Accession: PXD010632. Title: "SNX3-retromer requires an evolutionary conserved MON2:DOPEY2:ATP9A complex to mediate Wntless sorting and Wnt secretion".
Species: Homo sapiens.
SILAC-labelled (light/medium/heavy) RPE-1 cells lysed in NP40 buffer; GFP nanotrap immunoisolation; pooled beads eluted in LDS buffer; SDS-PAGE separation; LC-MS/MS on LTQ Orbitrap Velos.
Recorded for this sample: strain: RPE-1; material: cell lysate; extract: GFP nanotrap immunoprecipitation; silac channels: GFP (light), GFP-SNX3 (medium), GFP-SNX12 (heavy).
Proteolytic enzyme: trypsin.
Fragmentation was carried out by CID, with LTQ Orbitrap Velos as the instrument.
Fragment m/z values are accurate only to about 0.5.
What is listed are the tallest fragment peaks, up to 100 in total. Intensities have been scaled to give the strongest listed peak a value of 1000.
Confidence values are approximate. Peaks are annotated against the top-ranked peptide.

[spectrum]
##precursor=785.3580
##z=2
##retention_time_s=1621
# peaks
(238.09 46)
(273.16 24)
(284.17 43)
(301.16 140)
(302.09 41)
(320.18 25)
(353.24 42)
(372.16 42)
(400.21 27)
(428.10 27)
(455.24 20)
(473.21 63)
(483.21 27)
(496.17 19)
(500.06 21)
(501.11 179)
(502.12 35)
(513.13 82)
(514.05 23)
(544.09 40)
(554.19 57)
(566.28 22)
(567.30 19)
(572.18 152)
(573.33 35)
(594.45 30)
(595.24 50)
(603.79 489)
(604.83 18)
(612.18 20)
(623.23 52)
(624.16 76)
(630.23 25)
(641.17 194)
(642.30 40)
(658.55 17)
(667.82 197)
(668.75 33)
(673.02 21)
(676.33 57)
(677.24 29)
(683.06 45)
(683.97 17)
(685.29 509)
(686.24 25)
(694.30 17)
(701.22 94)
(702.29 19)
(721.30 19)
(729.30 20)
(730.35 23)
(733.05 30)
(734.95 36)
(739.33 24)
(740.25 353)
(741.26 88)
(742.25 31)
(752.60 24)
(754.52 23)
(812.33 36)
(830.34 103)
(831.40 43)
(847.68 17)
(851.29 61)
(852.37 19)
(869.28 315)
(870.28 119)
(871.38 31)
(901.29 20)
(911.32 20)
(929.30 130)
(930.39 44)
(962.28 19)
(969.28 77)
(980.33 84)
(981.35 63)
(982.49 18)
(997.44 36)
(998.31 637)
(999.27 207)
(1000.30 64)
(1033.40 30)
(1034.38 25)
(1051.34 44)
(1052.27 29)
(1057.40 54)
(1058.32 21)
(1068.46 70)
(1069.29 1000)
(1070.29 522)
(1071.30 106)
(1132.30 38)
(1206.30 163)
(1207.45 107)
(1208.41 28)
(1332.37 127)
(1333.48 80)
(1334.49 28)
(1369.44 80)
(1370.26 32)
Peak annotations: 238.09 y2 +GR(+6.02), 513.13 y4 +C(+57.02)D, 641.17 y5 +Q, 740.25 y6 +V, 869.28 y7 +E, 998.31 y8 +E, 1069.29 y9 +A, 1206.30 y10 +H, 603.79 y10++, 1369.44 y11 +Y, 685.29 y11++, 501.11 b4, 572.18 b5 +A, 701.22 b6 +E, 830.34 b7 +E, 929.30 b8 +V, 1057.40 b9 +Q, 1332.37 b11 +C(+57.02)D, 623.23 y5-H2O, 624.16 y5-NH3, 851.29 y7-H2O, 980.33 y8-H2O, 1051.34 y9-H2O, 483.21 b4-H2O, 554.19 b5-H2O, 812.33 b7-H2O, 911.32 b8-H2O, 473.21 a4, 544.09 a5, 901.29 a8, 502.12 b4 iso1, 514.05 y4 iso1, 573.33 b5 iso1, 642.30 y5 iso1, 702.29 b6 iso1, 741.26 y6 iso1, 831.40 b7 iso1, 852.37 y7-H2O iso1, 870.28 y7 iso1, 930.39 b8 iso1, 999.27 y8 iso1, 1058.32 b9 iso1, 1070.29 y9 iso1, 1207.45 y10 iso1, 1333.48 b11 iso1, 1370.26 y11 iso1
Likeliest peptide: TVYHAEEVQC(+57.02)DGR(+6.02), 99%
Precursor error: +1.9 ppm
Intensity explained: 77%
Bond coverage: 9 of 12
From protein: Cysteine and glycine-rich protein 2 (CSRP2, Q16527)
Residues: 16-28
Taxon: Homo sapiens
Measured neutral mass: 1568.701 Da
Order not fixed by the main ion series: T1-V2, C10-D11, G12-R13